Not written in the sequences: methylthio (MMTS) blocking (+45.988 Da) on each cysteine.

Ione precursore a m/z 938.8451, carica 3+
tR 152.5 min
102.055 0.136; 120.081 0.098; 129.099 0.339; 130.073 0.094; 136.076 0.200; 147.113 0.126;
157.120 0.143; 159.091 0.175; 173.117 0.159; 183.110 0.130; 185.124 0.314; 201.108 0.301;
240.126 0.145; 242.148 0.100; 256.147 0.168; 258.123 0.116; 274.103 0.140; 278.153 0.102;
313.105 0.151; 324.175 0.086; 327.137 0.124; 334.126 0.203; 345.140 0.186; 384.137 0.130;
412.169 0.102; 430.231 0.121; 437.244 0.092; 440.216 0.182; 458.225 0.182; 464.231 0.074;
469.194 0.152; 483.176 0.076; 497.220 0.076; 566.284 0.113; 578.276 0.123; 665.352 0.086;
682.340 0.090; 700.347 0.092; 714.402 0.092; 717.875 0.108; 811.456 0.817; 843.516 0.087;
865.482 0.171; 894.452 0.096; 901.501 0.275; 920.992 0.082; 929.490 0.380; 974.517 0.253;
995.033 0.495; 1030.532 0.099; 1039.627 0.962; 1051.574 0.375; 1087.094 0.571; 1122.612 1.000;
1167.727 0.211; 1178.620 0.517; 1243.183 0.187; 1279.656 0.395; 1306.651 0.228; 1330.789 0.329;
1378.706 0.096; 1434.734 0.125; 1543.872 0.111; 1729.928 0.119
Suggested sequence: LSEGAIAAIMQGENVYKPVLQVINTR (0.90)
Precursor error: +0.9 ppm
Backbone bonds with an ion: 10 of 25
From protein: Replication protein A 70 kDa DNA-binding subunit (RPA1, Q5ZJJ2)
Position in protein: 5-30
Organism: Gallus gallus
Precursor neutral mass: 2813.513 Da
Ions assigned:
E immonium	102.055
y2-NH3²⁺	130.073
Y immonium	136.076
b2-H2O	183.110
internal-LQ	242.148
internal-SEG	274.103
internal-SEGA	345.140
a5	430.231
b5-H2O	440.216
b5	458.225
y15²⁺	865.482
y16-NH3²⁺	920.992
y17²⁺	995.033
y9	1039.627
y18²⁺	1051.574
y19²⁺	1087.094
y20²⁺	1122.612
y10	1167.727
y23²⁺	1243.183
y11	1330.789
Probably co-isolated: EALEKEFEPLLNWMK [z=2] - y1 147.113, y2 278.153, y3 464.231, y4 578.276, b6 700.347, y7 901.501, y8 1030.532, y10 1306.651

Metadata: Organism(s): Gallus gallus. Experimental condition: strain: specific-pathogen-free White Leghorn; material: spleen; time: 4 days post-infection. Proteolysis was carried out with trypsin. Data acquired on Q Exactive.